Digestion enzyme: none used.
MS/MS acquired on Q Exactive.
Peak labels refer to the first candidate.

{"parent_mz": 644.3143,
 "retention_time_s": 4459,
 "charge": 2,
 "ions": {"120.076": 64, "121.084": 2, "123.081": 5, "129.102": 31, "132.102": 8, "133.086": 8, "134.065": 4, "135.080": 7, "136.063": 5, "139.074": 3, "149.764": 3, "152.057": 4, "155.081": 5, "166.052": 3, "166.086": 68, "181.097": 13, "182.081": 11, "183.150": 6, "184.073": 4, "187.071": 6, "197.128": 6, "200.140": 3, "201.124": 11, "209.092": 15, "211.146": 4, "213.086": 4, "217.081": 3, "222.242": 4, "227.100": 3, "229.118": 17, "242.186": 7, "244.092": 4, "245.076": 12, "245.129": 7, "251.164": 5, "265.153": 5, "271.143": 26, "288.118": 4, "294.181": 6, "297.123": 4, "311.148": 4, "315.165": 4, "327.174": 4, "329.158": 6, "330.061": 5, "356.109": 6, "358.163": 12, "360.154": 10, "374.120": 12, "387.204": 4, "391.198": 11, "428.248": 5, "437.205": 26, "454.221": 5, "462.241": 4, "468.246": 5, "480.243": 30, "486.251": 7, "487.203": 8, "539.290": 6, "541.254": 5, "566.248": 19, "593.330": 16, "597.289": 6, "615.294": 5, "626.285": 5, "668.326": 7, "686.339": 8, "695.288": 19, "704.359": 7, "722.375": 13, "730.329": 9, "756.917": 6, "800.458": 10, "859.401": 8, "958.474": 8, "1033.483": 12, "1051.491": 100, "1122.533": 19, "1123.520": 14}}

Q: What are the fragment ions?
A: 166.086 y1+; 181.097 a2+; 183.150 internal-PL-CO; 187.071 internal-DA; 201.124 internal-LD-CO; 209.092 b2+; 211.146 internal-PL; 217.081 internal-DE-CO; 229.118 internal-LD; 242.186 internal-LK; 245.076 internal-DE; 294.181 a3+; 315.165 internal-KDA; 356.109 internal-DEE-H2O; 358.163 internal-LDE; 374.120 internal-DEE; 428.248 internal-LKDA; 437.205 b4+; 462.241 y4-H2O+; 480.243 y4+; 487.203 internal-LDEE; 566.248 b5+; 593.330 y5+; 695.288 b6+; 704.359 y6-H2O+; 722.375 y6+; 1033.483 b9-H2O+; 1051.491 b9+; 1122.533 b10+

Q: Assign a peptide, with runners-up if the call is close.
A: {"[-17.0265]-QPLDEELKDAF": "near certain"}

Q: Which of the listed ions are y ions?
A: y1, y4, y5 and y6.

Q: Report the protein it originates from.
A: Sodium/potassium-transporting ATPase subunit alpha-1 (ATP1A1, P05023), residues 528 to 538.